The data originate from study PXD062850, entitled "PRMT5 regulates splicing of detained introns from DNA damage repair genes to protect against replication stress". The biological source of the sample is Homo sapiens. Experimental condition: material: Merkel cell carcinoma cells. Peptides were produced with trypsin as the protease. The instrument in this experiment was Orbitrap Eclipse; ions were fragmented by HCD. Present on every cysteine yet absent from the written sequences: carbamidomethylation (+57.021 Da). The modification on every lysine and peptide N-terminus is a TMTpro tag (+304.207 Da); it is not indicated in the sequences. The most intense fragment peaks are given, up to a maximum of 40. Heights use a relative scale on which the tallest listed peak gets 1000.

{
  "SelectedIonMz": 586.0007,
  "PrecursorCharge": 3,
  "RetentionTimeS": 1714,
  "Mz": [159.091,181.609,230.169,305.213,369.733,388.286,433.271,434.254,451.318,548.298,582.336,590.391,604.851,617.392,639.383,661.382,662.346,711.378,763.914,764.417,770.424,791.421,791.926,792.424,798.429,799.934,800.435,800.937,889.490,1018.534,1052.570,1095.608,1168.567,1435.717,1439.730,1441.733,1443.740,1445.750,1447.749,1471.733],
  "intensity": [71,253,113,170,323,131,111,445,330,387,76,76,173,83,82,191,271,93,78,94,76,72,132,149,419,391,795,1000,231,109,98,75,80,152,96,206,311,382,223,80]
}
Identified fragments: 451.318 y1 +K, 369.733 y3^2+ +MR, 434.254 y4^2+ +E, 1095.608 y6 +LD, 604.851 y7^2+ +I, 433.271 b1 +Q, 548.298 b2 +D, 661.382 b3 +I, 889.490 b5 +LD, 1018.534 b6 +E, 590.391 y2-NH3, 305.213 intact tag
Proposed peptide: QDILDEMRK 0.99
Modifications: only the fixed ones
Formula: C63[13C]14H132N16[15N]4O23S
Mass error: -2.5 ppm
Matched intensity: 30%
Backbone bonds with an ion: 6 of 8
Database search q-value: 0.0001
Species: Homo sapiens